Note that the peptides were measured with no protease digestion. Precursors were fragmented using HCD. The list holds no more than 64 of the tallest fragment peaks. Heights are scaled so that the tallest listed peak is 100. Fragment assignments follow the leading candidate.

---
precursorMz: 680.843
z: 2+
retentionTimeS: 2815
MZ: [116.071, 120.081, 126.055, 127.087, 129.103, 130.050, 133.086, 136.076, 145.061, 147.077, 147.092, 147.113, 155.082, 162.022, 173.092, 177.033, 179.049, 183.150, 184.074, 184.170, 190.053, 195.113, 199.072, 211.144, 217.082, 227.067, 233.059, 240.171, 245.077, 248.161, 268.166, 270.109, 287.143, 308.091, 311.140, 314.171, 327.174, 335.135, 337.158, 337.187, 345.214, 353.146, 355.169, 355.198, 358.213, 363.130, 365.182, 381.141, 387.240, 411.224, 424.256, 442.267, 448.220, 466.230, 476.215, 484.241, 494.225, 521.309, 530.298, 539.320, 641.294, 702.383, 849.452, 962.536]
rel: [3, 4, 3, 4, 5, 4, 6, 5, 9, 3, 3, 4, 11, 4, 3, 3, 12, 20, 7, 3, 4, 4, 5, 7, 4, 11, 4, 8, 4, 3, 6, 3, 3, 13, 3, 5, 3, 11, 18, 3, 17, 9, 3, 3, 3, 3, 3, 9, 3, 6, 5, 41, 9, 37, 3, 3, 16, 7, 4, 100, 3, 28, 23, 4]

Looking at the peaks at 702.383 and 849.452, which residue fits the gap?
The interval measures 147.069 and matches phenylalanine (F), residue mass 147.068.

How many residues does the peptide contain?
Residues: 12.

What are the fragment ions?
{"539.320": "y5", "442.267": "y4", "702.383": "y6", "849.452": "y7", "183.150": "int. PI-CO", "345.214": "y3", "494.225": "b5-H2O", "155.082": "int. GP", "227.067": "b2-H2O", "381.141": "b4-H2O", "521.309": "y5-H2O", "211.144": "int. PI", "268.166": "int. GPI", "136.076": "immonium Y", "129.103": "y1-H2O", "424.256": "y4-H2O", "127.087": "int. GP-CO", "120.081": "immonium F", "195.113": "int. PP", "217.082": "a2", "962.536": "y8", "530.298": "y9^2", "245.077": "b2", "147.113": "y1", "641.294": "b6-H2O", "358.213": "int. PIF", "248.161": "y2", "270.109": "int. DGP", "311.140": "int. FY"}

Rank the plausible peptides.
1) EDGPIFYPPPTK - 0.99